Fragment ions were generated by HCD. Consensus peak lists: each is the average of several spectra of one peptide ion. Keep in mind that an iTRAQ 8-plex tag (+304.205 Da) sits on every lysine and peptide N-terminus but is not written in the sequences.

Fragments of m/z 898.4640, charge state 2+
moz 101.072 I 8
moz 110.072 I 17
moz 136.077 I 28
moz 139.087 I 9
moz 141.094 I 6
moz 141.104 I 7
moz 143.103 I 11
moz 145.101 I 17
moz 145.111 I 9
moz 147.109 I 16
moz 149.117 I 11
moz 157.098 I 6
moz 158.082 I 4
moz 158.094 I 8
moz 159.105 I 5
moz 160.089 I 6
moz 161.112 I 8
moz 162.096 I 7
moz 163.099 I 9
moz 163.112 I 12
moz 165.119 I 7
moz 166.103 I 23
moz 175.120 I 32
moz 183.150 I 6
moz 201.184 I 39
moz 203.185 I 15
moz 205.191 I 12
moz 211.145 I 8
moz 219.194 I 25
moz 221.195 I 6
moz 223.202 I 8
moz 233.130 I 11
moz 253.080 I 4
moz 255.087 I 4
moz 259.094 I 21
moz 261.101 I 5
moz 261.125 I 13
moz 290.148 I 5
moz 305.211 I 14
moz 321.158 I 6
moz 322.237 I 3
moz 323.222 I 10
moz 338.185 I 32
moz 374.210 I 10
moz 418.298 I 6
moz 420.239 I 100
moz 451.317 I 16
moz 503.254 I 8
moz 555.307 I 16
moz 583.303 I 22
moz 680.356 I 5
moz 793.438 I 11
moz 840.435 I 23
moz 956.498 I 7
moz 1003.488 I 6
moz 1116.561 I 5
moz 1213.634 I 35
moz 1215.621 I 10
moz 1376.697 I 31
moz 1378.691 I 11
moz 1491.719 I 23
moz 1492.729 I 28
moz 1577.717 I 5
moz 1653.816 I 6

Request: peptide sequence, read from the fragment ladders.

Precursor at m/z 898.4640 and 2+, hence neutral mass 1794.913 Da.

y series, read from the C-terminus, starting from water plus a proton (19.018):
y1 175.120: +156.102 = R
y2 338.185: +163.065 = Y
y? 840.435: +502.250 = a gap that this step does not resolve
y? 1003.488: +163.053 = Y
y? 1116.561: +113.073 = L/I
y? 1376.697: +260.136 = a gap (could be F + L/I, or L/I + M(+15.99), or P + Y, in either order)
Going from the last y ion to the whole peptide (MH+): 419.22 = D with the terminal +304.21

Series: b; read from: N-terminus; start: a proton (1.007):
b1 420.239: +419.232 = D with the terminal +304.21
b2 583.303: +163.064 = Y
b3 680.356: +97.053 = P
b4 793.438: +113.082 = L/I
b5 956.498: +163.060 = Y

Putting the steps together: DYPLY<gap 502.250>YR. This is not a full sequence. Leu and Ile weigh the same, so both are written L.

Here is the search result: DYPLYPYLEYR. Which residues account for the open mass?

502.250 Da is PYLE, whose residues add up to 502.243.
Peptide mass: 1794.914 Da (calculated).

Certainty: 0.99
Matched peaks: 175.120 [y1], 338.185 [y2], 840.435 [y6], 1003.488 [y7], 1116.561 [y8], 1213.634 [y9], 1376.697 [y10], 420.239 [b1], 583.303 [b2], 680.356 [b3], 793.438 [b4], 956.498 [b5], 158.094 [y1-NH3], 321.158 [y2-NH3], 555.307 [a2], 183.150 [PL-CO internal], 211.145 [PL internal], 233.130 [YP-CO internal], 261.125 [YP internal], 374.210 [YPL internal], 503.254 [PYLE internal], 136.077 [immonium Y], 305.211 [whole tag]